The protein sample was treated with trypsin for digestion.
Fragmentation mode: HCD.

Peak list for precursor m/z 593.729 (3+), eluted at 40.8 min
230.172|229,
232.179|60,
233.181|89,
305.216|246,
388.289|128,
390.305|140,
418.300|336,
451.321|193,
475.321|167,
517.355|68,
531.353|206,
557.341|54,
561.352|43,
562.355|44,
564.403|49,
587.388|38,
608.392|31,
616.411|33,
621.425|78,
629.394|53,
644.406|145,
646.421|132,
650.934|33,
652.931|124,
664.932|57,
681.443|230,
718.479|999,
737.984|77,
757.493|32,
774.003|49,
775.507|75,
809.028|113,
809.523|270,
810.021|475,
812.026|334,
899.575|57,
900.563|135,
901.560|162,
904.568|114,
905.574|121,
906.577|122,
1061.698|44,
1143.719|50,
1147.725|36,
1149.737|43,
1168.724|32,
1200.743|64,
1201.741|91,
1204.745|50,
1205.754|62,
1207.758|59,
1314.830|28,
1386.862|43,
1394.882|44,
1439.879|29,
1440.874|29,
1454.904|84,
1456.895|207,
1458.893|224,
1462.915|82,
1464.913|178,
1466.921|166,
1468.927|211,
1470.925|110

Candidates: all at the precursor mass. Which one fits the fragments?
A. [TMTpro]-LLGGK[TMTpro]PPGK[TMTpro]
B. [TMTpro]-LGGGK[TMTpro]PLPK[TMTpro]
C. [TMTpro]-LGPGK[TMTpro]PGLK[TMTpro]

C: [TMTpro]-LGPGK[TMTpro]PGLK[TMTpro]. Matched b and y ion counts: 4 for A, 7 for B and 13 for C.

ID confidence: secure
Peak assignments: 305.216 [whole tag] | 390.305 [a1] | 418.300 [b1] | 451.321 [y1] | 475.321 [b2] | 531.353 [b5²⁺] | 564.403 [y2] | 587.388 [int PGK[TMTpro]] | 608.392 [b7²⁺] | 621.425 [y3] | 629.394 [b4] | 644.406 [int GPGK[TMTpro]] | 652.931 [y7²⁺] | 664.932 [b8²⁺] | 681.443 [y8²⁺] | 718.479 [y4] | 1061.698 [b5]